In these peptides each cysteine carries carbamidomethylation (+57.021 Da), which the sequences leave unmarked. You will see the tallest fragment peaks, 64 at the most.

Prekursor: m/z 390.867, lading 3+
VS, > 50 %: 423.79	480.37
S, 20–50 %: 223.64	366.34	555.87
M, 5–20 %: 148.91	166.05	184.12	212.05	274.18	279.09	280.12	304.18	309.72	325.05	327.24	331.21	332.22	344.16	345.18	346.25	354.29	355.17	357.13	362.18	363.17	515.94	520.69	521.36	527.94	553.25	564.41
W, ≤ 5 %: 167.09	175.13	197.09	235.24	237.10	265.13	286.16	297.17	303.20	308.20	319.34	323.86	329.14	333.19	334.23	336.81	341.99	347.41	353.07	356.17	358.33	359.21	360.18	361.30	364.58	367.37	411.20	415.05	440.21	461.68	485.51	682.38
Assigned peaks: y1 175.13 | y2 331.21 | y3^2+ 223.64 | y5^2+ 309.72 | y6^2+ 366.34 | y7^2+ 423.79 | y8^2+ 480.37 | y9^2+ 515.94 | b2 212.05 | b4 440.21 | b5 553.25 | a2 184.12
Hits:
* [+26.0157]-NALDLGDDRR | fairly confident, 85%
Mods: an acetaldehyde adduct on the N-terminus; Monoisotopic mass: 1169.5789 Da; Bond coverage: 8 of 9; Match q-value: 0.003; Observed mass: 1169.579 Da

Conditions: Sample from Trypanosoma cruzi Dm28c. Conditions of this sample: strain: Dm28c; treatment: pull-down bait TcSub2. The proteins were cleaved with trypsin. The data come from LTQ Orbitrap XL ETD. Fragment masses are of low resolution, good to about 0.5 m/z.